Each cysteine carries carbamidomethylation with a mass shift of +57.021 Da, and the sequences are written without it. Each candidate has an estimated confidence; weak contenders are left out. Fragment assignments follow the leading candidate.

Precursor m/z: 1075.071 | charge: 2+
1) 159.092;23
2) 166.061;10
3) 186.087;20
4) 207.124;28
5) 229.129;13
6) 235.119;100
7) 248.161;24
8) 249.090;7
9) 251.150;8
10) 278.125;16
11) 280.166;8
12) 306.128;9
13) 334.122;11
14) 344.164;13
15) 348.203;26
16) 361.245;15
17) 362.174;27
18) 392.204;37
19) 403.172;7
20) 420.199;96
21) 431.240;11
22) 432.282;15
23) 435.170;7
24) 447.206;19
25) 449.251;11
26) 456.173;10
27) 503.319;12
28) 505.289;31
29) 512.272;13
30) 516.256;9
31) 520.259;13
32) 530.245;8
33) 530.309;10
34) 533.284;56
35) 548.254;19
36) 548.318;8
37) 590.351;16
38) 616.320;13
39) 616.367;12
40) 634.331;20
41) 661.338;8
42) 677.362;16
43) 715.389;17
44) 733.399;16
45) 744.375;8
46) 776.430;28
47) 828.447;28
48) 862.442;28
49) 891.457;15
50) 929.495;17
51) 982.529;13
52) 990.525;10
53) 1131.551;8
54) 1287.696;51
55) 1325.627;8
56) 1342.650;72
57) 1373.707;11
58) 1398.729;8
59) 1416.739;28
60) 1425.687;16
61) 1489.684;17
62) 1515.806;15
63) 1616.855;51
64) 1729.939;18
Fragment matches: y2+ +TK = 248.161, y3+ +L = 361.245, y4+ +A = 432.282, y5+ +A = 503.319, y6+ +S = 590.351, y7+ +W = 776.430, y8+ +D = 891.457, y9+ +V = 990.525, y12+ +PTV = 1287.696, y13+ +E = 1416.739, y14+ +V = 1515.806, y15+ +T = 1616.855, y16+ +I = 1729.939, y18++ +PH = 982.529, b2+ +AN = 186.087, b4+ +PH = 420.199, b5+ +I = 533.284, b6+ +T = 634.331, b7+ +V = 733.399, b8+ +E = 862.442, b13+ = 1373.707, y13-H2O+ = 1398.729, b4-NH3+ = 403.172, b5-NH3+ = 516.256, b6-H2O+ = 616.320, b7-H2O+ = 715.389, a4+ = 392.204, a5+ = 505.289, internal-PH-CO = 207.124, internal-PH = 235.119, internal-HI = 251.150, internal-PHI = 348.203, internal-PHIT = 449.251, internal-PTVVD = 512.272, internal-PHITV = 548.318, internal-PHITVE = 677.362, immonium W = 159.092
First choice: ANPHITVEPTVVDWSAALTK
How sure: very high, 99%
Modified residues: none; Matched intensity: 69%; Cleavages seen: 14 of 19; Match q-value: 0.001; Observed mass: 2148.127 Da; Termini: one end was not made by the enzyme; Order not fixed by the main ion series: A1-N2, P3-H4, P9-V11, T19-K20

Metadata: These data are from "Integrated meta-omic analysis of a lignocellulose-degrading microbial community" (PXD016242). Peptides were produced with trypsin as the protease. Acquired on Q Exactive with HCD.